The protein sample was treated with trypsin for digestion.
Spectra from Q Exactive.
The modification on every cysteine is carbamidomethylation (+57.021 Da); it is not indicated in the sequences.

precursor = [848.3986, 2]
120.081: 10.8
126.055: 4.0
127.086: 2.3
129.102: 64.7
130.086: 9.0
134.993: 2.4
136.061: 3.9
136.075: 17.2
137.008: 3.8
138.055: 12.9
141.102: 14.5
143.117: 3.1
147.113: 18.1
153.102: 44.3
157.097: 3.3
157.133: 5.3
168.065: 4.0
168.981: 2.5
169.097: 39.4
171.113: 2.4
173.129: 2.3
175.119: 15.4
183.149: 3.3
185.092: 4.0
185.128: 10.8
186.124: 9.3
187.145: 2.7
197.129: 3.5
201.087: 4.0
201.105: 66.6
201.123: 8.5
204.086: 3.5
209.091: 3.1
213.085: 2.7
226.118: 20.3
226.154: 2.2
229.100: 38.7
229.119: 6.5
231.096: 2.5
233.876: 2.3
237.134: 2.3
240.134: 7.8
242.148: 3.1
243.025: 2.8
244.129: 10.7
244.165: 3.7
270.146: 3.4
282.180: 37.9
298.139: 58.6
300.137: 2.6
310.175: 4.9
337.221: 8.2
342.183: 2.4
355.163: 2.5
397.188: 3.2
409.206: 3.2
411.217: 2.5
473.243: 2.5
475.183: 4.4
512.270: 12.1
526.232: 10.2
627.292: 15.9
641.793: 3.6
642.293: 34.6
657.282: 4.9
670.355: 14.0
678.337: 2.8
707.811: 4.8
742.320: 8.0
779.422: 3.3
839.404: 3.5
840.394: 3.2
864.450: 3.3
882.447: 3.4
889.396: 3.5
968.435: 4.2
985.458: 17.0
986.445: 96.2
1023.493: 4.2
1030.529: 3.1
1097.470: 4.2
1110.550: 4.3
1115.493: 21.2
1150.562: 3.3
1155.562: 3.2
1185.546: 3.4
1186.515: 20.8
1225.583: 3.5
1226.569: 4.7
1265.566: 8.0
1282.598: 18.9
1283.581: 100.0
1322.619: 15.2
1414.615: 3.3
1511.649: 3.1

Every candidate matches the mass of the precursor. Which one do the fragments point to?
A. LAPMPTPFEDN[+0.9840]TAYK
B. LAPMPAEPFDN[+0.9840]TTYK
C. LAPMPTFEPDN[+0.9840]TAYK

B.

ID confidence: 0.99
Peak identities: immonium F 120.081, y1-H2O 129.102, y1-NH3 130.086, immonium Y 136.075, int(AP-CO) 141.102, y1 147.113, a2 157.133, int(AP) 169.097, b2 185.128, int(AE) 201.087, int(PM-CO) 201.105, int(PM) 229.100, b3 282.180, int(PAE) 298.139, int(APM) 300.137, y2 310.175, int(APMP) 397.188, y3 411.217, int(PFDN[+0.9840]) 475.183, y4 512.270, int(PMPAE) 526.232, y5 627.292, y11++ 642.293, int(PAEPFD) 657.282, y12++ 707.811, y6 742.320, precursor-H2O++ 839.404, y7 889.396, y8-H2O 968.435, y8 986.445, y9-H2O 1097.470, y9 1115.493, y10 1186.515, y11-H2O 1265.566, y11 1283.581, y12 1414.615, y13 1511.649